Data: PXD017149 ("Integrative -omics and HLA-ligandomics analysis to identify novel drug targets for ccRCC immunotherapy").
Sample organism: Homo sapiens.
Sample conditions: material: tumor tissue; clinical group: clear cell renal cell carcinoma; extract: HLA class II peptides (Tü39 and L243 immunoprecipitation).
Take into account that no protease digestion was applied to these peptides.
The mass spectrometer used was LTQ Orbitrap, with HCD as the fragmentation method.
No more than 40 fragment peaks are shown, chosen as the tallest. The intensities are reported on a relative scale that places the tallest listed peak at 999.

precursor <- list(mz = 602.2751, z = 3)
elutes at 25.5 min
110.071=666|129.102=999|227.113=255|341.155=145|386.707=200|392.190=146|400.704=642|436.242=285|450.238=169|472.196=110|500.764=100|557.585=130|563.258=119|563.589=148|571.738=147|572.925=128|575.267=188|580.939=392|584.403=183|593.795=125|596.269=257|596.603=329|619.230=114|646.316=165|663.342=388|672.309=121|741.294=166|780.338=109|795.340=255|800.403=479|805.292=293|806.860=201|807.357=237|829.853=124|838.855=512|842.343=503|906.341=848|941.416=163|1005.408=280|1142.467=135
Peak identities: H immonium (110.07), y2 (227.11), y4 (341.16), b7-NH3^2 (392.19), b7^2 (400.70), b8^2 (450.24), y5 (472.20), b9^2 (500.76), y11^2 (571.74), p-CH4SO^3 (580.94), b11^2 (593.80), p-H2O^3 (596.27), p-NH3^3 (596.60), y6 (619.23), b6-NH3 (646.32), b6 (663.34), y8-CH4SO (741.29), y15^2 (795.34), b7 (800.40), y8 (805.29), y16-CH4SO^2 (806.86), y16-CH4SO^2+i (807.36), y16-H2O^2 (829.85), y16^2 (838.86), y9-CH4SO (842.34), y9 (906.34), y10-CH4SO (941.42), y10 (1005.41), y11 (1142.47)
Match: KSGVYQHVTGEM[Oxidation]MGGHA (confidence 90%) / KSGVYQHVTGEMM[Oxidation]GGHA (confidence 10%)
Localization is not certain.
Calculated mass: 1803.8032 Da; Protein: Cathepsin B (CTSB, P07858); Protein positions: 263-279; Order taken from the database: G3-Q6, G10-E11, H16-A17